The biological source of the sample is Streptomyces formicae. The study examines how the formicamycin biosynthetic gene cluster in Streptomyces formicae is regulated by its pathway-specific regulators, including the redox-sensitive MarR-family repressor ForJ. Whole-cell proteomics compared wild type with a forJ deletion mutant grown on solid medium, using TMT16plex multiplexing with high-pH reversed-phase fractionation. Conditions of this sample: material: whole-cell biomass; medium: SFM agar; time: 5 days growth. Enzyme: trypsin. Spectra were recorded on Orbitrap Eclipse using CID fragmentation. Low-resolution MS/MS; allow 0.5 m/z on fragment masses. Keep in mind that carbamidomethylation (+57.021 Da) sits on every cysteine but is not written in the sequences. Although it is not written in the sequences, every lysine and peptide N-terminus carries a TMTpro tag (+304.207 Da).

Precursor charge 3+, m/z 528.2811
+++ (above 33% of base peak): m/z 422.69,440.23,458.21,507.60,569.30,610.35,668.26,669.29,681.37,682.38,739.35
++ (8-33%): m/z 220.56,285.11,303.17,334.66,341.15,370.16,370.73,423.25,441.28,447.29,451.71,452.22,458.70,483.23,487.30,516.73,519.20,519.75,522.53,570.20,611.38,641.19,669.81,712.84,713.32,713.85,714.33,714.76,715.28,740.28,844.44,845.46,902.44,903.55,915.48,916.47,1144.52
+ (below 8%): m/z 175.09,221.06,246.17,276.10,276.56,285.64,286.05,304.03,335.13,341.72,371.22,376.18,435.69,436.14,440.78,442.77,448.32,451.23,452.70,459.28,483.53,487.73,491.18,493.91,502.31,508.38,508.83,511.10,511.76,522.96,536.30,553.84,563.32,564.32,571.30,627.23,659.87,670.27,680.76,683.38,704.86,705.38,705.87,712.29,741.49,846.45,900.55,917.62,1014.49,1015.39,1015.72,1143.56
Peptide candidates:
* AAYAYAVEHGAR (very strong)
Molecular formula: C65[13C]7H108N18[15N]2O20
Calculated monoisotopic mass: 1581.8224 Da
Mass error: -0.6 ppm
Matched intensity: 62%
Backbone bonds with an ion: 11 of 11
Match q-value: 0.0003
Species: Streptomyces formicae
Precursor neutral mass: 1581.821 Da
Annotated peaks: 175.09 is y1; 246.17 is y2; 303.17 is y3; 440.23 is y4; 220.56 is y4 2+; 569.30 is y5; 668.26 is y6; 334.66 is y6 2+; 739.35 is y7; 370.16 is y7 2+; 902.44 is y8; 452.22 is y8 2+; 487.30 is y9 2+; 376.18 is b1; 447.29 is b2; 610.35 is b3; 681.37 is b4; 341.15 is b4 2+; 844.44 is b5; 422.69 is b5 2+; 915.48 is b6; 458.21 is b6 2+; 1014.49 is b7; 507.60 is b7 2+; 1143.56 is b8; 641.19 is b9 2+; 669.81 is b10 2+; 704.86 is b11 2+; 285.11 is y3-H2O or y5 2+; 522.53 is parent-H2O 3+; 448.32 is b2 isotope; 570.20 is y5 isotope; 611.38 is b3 isotope; 682.38 is b4 isotope; 1015.39 is b7 isotope